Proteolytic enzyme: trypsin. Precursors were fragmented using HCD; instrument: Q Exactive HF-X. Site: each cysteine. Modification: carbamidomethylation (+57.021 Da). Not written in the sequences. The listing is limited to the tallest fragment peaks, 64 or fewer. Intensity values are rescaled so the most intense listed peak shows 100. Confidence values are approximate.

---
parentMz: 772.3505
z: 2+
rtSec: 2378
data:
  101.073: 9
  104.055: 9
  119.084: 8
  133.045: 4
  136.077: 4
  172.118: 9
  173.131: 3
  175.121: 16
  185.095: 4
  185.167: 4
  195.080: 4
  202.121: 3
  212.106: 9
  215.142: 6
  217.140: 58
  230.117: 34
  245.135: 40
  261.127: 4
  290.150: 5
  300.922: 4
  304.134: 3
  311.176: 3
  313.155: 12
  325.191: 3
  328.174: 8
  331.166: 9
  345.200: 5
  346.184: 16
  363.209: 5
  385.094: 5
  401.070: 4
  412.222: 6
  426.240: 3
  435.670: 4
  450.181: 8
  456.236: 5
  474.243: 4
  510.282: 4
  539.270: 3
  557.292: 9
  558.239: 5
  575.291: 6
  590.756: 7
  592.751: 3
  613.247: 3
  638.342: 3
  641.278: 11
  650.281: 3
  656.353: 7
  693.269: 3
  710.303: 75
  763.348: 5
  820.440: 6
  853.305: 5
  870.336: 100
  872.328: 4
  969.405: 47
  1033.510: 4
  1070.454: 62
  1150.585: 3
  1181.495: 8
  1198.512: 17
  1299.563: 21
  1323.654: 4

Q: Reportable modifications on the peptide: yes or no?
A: Negative.

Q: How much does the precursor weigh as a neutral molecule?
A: (m/z − 1.00728) × 2 = 1542.686 Da.

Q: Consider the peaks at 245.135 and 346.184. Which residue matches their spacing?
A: Subtraction gives 101.049, which matches the residue mass of threonine (T) (101.048).

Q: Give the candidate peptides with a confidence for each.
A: MLTQTVCPYCDR [0.99]

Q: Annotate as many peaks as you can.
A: 870.336 = y6; 710.303 = y5; 1070.454 = y8; 217.140 = a2; 969.405 = y7; 245.135 = b2; 230.117 = internal TQ; 1299.563 = y10; 1198.512 = y9; 346.184 = b3; 175.121 = y1; 313.155 = internal TQT-H2O; 641.278 = y10-H2O++; 331.166 = internal TQT; 101.073 = immonium Q; 104.055 = immonium M; 212.106 = internal TQ-H2O; 328.174 = b3-H2O; 1181.495 = y9-NH3; 450.181 = y3; 590.756 = y9-H2O++; 656.353 = b6-H2O; 575.291 = b5; 215.142 = internal LT; 763.348 = precursor-H2O++; 290.150 = y2; 456.236 = b4-H2O; 853.305 = y6-NH3; 136.077 = immonium Y; 261.127 = internal PY; 435.670 = y6++; 133.045 = immonium C(cam); 474.243 = b4; 613.247 = y4; 650.281 = y10++; 693.269 = y5-NH3; 202.121 = internal TQ-CO